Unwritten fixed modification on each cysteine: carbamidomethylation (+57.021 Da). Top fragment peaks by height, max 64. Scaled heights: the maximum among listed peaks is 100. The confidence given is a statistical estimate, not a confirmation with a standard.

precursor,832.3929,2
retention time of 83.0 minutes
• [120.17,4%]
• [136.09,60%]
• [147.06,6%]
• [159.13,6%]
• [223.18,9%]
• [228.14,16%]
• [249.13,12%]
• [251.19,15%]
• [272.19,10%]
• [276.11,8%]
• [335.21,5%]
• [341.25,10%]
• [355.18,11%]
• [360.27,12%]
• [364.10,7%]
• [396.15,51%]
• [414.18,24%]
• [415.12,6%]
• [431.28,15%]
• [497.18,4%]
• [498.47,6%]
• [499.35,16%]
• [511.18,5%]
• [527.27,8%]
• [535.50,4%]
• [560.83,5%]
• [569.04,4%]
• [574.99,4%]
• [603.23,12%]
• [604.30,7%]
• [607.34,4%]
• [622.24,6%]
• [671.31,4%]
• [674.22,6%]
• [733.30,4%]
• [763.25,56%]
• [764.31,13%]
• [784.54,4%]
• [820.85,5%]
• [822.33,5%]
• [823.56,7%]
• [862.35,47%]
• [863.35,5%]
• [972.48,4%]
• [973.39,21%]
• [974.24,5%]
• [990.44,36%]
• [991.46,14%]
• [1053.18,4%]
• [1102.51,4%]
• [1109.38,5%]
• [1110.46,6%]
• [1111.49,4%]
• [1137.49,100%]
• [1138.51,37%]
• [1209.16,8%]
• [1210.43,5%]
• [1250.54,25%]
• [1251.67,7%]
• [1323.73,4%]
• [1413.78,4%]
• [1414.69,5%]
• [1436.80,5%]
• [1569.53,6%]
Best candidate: YSYIFQVCGDAGGVK
Posterior probability: 99%
Other contenders: none
Modifications: only the fixed ones | Chemical formula: C75H110N18O23S | Mass error: +0.0 ppm | Explained intensity: 70% | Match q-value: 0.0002 | Source protein: Cation-dependent mannose-6-phosphate receptor (m6pr, Q6P032) | Organism: Danio rerio | Stretches of unproven order: Y1-S2, G9-D10, G12-V14
Labelled peaks:
147.06  y1
360.27  y4
431.28  y5
603.23  y7
763.25  y8
862.35  y9
990.44  y10
1137.49  y11
1250.54  y12
1413.78  y13
251.19  b2
414.18  b3
527.27  b4
674.22  b5
228.14  y2-H2O
972.48  y10-H2O
973.39  y10-NH3
396.15  b3-H2O
223.18  a2
499.35  a4
823.56  prec-H2O++
120.17  imm(F)
415.12  b3 isotope
764.31  y8 isotope
863.35  y9 isotope
974.24  y10-NH3 isotope
991.46  y10 isotope
1138.51  y11 isotope
1251.67  y12 isotope

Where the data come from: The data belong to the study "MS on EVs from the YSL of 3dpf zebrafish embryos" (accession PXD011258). Sample species: Danio rerio. Sample details: material: extracellular vesicles. Proteins were digested with trypsin. The fragmentation method was HCD, and the measurements were made on LTQ Orbitrap. MS2 resolution: low (0.5 m/z tolerance).